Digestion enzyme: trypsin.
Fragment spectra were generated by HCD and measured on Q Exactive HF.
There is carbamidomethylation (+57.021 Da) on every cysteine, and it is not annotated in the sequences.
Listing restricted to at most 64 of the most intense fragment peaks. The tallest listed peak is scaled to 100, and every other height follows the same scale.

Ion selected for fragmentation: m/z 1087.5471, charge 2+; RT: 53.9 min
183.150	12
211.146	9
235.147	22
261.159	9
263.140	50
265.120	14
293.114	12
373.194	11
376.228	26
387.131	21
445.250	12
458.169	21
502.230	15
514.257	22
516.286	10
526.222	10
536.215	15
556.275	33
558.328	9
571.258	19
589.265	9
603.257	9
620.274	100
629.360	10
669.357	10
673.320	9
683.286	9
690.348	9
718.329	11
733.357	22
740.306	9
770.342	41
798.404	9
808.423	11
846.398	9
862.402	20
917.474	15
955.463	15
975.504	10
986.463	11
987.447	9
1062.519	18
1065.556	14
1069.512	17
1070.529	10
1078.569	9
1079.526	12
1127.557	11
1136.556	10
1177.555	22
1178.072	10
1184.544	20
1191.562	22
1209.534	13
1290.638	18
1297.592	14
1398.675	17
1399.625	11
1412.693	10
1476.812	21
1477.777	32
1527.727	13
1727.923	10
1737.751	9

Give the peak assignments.
263.140 → b_2
770.342 → y_6
376.228 → b_3
235.147 → a_2
1184.544 → y_10
1398.675 → y_12
1069.512 → y_9
955.463 → y_8
1297.592 → y_11
1527.727 → y_13
373.194 → internal PFQ
526.222 → y_4
516.286 → b_5-H2O
629.360 → b_6-H2O
589.265 → internal PFQES

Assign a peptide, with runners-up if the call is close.
VYLASLETLDNGKPFQESY - 0.98